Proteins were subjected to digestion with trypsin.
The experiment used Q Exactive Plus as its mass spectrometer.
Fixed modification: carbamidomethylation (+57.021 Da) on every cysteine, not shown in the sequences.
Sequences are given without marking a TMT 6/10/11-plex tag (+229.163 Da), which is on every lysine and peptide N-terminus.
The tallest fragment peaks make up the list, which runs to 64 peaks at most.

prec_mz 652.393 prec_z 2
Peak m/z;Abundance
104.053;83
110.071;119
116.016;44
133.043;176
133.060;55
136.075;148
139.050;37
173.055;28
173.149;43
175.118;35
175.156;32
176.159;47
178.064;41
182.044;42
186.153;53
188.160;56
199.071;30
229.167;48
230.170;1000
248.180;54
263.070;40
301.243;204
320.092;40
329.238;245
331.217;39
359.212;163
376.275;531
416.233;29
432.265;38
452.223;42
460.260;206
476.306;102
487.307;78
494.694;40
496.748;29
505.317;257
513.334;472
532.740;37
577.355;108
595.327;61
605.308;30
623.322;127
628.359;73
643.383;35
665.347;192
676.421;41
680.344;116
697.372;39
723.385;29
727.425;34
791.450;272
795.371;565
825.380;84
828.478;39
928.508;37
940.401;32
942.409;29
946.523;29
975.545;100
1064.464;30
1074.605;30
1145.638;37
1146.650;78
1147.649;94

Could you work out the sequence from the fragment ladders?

With m/z 652.393 and charge 2+, the precursor has a neutral mass of 1302.771 Da.

y series (read from the C-terminus; start 19.018, water plus a proton):
y1 376.275: +357.257 = K(+229.16)
y2 513.334: +137.059 = H
y3 628.359: +115.025 = D
y4 727.425: +99.066 = V
y5 828.478: +101.053 = T
y6 975.545: +147.067 = F
The last y ion falls 328.23 short of MH+, which corresponds to V with the terminal +229.16

b-ion ladder, read starting at the N-terminus, from a single proton (1.007):
b1 329.238: +328.231 = V with the terminal +229.16
b2 476.306: +147.068 = F
b3 577.355: +101.049 = T
b4 676.421: +99.066 = V
b5 791.450: +115.029 = D
b6 928.508: +137.058 = H
Remaining mass between the last b ion and MH+ - H2O: 357.26 = K(+229.16)

The match is the peptide VFTVDHK. Its calculated mass is 1302.770 Da.

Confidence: confident, 99%
Assigned peaks:
376.275 → y1
513.334 → y2
628.359 → y3
727.425 → y4
828.478 → y5
975.545 → y6
329.238 → b1
476.306 → b2
577.355 → b3
676.421 → b4
791.450 → b5
928.508 → b6
301.243 → a1
643.383 → p-H2O 2+
110.071 → imm H
230.170 → cleaved tag